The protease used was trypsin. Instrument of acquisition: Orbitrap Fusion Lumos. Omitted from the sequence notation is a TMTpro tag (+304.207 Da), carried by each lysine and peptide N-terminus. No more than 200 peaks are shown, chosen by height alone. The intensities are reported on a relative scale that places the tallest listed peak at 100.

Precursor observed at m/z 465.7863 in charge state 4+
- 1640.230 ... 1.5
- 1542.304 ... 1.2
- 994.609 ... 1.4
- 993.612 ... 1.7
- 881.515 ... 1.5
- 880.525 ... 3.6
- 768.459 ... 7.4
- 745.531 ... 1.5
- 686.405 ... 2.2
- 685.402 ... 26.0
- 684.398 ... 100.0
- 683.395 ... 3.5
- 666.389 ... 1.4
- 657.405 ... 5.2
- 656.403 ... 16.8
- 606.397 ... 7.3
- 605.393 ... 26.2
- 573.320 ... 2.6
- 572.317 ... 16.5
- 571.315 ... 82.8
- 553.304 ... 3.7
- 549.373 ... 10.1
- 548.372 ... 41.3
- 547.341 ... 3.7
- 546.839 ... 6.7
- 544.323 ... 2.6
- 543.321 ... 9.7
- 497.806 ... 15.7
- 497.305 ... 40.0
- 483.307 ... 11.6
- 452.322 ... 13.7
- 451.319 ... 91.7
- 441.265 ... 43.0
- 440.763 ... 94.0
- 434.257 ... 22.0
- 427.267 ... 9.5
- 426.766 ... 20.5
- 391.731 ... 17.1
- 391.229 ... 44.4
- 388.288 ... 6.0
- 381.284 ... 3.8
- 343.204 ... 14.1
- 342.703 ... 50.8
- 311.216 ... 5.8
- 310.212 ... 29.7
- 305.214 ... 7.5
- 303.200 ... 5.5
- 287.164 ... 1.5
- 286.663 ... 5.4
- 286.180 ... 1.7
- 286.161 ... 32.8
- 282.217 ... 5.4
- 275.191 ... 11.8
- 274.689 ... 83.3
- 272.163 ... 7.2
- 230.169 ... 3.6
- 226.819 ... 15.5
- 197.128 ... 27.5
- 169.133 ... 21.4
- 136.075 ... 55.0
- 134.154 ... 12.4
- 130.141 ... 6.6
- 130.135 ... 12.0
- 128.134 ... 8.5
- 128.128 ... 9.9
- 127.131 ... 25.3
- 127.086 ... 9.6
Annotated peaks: 451.32 y1; 548.37 y2; 274.69 y2(2+); 605.39 y3; 303.20 y3(2+); 768.46 y4; 434.26 b1; 571.32 b2; 286.16 b2(2+); 684.40 b3; 342.70 b3(2+); 391.23 b4(2+); 880.53 b5; 440.76 b5(2+); 993.61 b6; 497.31 b6(2+); 546.84 b7(2+); 553.30 b2-H2O; 666.39 b3-H2O; 543.32 a2; 656.40 a3; 169.13 internal PV-CO; 197.13 internal PV; 310.21 internal IPV; 136.08 Imm-Y; 305.21 cleaved tag; 127.13 reporter ion; 128.13 reporter ion; 128.13 reporter ion; 130.14 reporter ion; 130.14 reporter ion; 134.15 reporter ion; 275.19 y2(2+) isotope; 286.66 b2(2+) isotope; 287.16 b2(2+) 2nd isotope; 311.22 internal IPV isotope; 343.20 b3(2+) isotope; 391.73 b4(2+) isotope; 441.27 b5(2+) isotope; 452.32 y1 isotope; 497.81 b6(2+) isotope; 544.32 a2 isotope; 547.34 b7(2+) isotope; 549.37 y2 isotope; 572.32 b2 isotope; 573.32 b2 2nd isotope; 606.40 y3 isotope; 657.41 a3 isotope; 685.40 b3 isotope; 686.41 b3 2nd isotope; 994.61 b6 isotope
Rank 1: EHIPVLVYGPK, firm, 99%
Formula: C76[13C]14H144N16[15N]4O21
Mass error: -0.3 ppm
Intensity explained: 92%
Bonds covered: 10 of 10